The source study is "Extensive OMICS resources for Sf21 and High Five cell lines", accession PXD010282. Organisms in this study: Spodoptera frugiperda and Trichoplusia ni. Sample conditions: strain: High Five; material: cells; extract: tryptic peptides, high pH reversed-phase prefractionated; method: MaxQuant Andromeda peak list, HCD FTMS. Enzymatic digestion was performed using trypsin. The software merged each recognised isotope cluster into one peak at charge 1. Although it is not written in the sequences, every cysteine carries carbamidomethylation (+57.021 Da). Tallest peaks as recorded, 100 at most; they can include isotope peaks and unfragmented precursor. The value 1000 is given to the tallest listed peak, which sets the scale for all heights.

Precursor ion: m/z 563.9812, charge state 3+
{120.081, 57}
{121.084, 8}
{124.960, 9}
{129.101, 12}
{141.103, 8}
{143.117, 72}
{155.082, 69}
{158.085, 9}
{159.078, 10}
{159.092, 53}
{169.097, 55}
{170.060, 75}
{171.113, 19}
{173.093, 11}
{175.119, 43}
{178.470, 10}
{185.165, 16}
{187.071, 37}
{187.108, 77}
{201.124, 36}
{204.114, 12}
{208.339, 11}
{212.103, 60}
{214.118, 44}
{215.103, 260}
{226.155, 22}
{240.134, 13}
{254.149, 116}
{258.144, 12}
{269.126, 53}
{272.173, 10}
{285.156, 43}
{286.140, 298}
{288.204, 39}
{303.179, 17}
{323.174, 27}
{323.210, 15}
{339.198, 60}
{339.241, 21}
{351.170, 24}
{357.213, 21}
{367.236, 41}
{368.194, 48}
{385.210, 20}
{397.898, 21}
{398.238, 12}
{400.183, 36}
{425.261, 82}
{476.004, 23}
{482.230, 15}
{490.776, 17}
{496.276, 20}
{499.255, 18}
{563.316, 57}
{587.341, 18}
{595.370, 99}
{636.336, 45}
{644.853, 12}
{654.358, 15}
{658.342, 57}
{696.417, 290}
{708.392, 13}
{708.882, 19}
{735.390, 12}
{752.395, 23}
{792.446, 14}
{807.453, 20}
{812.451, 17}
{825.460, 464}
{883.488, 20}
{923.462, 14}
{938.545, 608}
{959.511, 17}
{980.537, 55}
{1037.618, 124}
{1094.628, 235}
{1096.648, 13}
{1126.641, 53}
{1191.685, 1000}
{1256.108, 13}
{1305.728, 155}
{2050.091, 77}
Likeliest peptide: VN[+0.9840]AVNPGVIETGIHLR
How sure: 98%
Could also be: -
Modified residues: deamidation on N2; Molecular formula: C74H124N22O23; Calculated mass: 1688.9210 Da; Share of listed intensity explained: 80%; Bond coverage: 13 of 15; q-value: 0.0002; Measured neutral mass: 1688.922 Da; Stretches of unproven order: V1-N2, G12-I13
Peaks accounted for: internal AV-CO = 143.117, internal PG = 155.082, internal TG = 159.078, internal AV = 171.113, y1 = 175.119, internal N[+0.9840]A = 187.071, a2 = 187.108, internal NP = 212.103, internal VN = 214.118, b2 = 215.103, internal PGV = 254.149, a3 = 258.144, internal NPG = 269.126, internal AVN = 285.156, b3 = 286.140, y2 = 288.204, a4 = 357.213, internal PGVI = 367.236, internal VNPG = 368.194, b4 = 385.210, internal N[+0.9840]AVN = 400.183, y3 = 425.261, b5-NH3 = 482.230, internal PGVIE = 496.276, b5 = 499.255, y11-H2O^2+ = 587.341, y5 = 595.370, y12-NH3^2+ = 644.853, y6 = 696.417, b8 = 752.395, y7-H2O = 807.453, y7 = 825.460, y8 = 938.545, y9 = 1037.618, y10 = 1094.628, y11 = 1191.685, y12 = 1305.728